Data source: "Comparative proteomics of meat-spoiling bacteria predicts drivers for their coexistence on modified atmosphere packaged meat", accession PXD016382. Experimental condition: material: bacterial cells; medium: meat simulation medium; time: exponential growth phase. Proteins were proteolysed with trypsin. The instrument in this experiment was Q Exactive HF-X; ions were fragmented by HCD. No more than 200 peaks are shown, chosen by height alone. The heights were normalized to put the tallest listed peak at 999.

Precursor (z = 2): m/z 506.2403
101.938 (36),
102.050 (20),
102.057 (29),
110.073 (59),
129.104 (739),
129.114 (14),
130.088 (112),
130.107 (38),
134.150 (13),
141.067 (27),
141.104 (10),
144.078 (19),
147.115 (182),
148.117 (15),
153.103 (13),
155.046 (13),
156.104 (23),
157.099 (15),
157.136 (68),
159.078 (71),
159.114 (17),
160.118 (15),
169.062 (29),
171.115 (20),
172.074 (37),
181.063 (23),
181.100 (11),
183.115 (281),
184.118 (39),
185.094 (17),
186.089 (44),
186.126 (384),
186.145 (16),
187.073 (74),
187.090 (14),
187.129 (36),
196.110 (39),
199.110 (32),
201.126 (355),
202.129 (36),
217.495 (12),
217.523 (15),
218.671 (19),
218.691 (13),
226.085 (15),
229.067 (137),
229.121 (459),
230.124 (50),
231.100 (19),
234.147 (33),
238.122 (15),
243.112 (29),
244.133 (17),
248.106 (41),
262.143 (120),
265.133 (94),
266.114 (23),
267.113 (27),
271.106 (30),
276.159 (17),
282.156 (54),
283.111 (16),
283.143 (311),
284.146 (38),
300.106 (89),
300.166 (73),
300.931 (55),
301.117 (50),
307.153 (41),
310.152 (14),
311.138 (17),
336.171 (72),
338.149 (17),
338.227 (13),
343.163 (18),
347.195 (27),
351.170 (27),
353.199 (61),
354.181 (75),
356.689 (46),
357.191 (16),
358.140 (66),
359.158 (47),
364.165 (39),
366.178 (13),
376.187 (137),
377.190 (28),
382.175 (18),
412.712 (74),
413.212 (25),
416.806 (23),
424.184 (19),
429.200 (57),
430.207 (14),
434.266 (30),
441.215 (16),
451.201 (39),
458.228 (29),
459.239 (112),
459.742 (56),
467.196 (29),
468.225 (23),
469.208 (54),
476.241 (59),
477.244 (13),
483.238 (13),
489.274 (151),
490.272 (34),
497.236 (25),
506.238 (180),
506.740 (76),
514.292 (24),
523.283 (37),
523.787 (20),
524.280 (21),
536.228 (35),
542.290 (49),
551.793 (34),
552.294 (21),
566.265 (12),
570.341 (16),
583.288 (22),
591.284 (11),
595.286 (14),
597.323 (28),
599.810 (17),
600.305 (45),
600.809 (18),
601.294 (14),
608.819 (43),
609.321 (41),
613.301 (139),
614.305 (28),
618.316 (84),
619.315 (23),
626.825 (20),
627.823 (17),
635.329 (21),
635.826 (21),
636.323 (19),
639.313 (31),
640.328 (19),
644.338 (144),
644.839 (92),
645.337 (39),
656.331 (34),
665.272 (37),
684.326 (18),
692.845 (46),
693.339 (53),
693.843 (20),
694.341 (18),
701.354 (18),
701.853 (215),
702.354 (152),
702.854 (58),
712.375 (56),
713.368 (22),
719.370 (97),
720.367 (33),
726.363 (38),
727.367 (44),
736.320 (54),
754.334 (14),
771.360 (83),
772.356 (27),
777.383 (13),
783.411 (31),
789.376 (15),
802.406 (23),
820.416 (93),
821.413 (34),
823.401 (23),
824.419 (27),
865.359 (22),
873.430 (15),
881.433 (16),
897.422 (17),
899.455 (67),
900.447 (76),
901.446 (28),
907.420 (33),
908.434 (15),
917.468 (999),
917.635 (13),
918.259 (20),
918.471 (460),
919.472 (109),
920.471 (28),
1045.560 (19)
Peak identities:
y1 +K	147.115
y2 +E	276.159
y3 +A	347.195
y4 +E	476.241
y5 +H	613.301
y5^2	307.153
y6 +V	712.375
y6^2	356.689
y7 +A	783.411
b2 +MN[Ammonia-loss]	229.067
b3 +A	300.106
b5 +VH	536.228
b6 +E	665.272
b7 +A	736.320
b8 +E	865.359
y1-H2O	129.104
y1-NH3	130.088
y4-H2O	458.228
y5-H2O	595.286
b8-H2O^2	424.184
prec-H2O^2	497.236
prec^2	506.238
immonium E	102.057
immonium H	110.073
y1-H2O iso1	130.107
y1 iso1	148.117
y6^2 iso1	357.191
y4 iso1	477.244
prec^2 iso1	506.740
y5 iso1	614.305
Shortlist:
- MN[Ammonia-loss]AVHEAEK (prob. 40%)
Measured neutral mass: 1010.466 Da